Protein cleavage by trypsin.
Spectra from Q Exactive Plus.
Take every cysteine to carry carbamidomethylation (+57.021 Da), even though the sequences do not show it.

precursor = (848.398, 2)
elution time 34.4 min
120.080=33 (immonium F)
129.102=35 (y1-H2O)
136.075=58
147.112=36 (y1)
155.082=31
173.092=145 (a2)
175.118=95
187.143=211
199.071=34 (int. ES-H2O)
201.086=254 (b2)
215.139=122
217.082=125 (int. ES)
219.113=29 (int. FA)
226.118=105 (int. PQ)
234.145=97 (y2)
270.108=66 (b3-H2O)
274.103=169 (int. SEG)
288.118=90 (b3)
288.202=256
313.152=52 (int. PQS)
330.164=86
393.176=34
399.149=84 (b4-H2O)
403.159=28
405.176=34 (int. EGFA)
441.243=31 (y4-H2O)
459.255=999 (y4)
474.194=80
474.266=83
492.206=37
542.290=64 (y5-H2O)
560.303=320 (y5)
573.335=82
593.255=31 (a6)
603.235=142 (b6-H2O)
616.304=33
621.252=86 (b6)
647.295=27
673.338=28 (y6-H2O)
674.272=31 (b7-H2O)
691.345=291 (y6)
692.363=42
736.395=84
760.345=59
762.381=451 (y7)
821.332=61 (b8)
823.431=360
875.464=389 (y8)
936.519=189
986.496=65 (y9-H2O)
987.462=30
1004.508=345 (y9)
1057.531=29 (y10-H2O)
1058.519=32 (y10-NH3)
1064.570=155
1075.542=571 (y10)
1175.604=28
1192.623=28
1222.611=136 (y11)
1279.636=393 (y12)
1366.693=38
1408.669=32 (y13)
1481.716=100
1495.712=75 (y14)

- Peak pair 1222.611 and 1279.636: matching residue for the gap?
  The observed gap, 57.025, agrees with the residue mass of glycine (G), 57.021.

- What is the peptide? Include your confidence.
  AESEGFAELAMTPQSK (0.99)

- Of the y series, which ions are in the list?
  y1, y2, y4, y5, y6, y7, y8, y9, y10, y11, y12, y13 and y14.

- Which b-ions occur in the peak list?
  b2, b3, b6 and b8.

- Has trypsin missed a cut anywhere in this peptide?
  There are none.